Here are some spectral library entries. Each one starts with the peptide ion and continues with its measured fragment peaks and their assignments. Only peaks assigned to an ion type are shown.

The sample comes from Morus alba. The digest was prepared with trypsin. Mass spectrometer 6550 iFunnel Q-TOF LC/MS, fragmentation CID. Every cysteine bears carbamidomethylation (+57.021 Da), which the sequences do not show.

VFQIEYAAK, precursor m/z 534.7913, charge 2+
72.080  70 immonium V,
86.094  18 immonium L/I,
101.071  21 immonium Q,
120.080  47 immonium F,
218.147  13 y2,
219.149  100 a2,
247.144  46 b2,
276.133  12 FQ internal,
375.200  44 b3,
403.212  7 y7-NH3^2,
411.719  20 y7^2,
452.248  30 y4,
563.278  13 y5-H2O,
581.284  48 y5,
694.373  52 y6,
805.414  11 y7-NH3,
822.434  55 y7,
922.462  4 b8,
969.504  16 y8
Confidence: 99%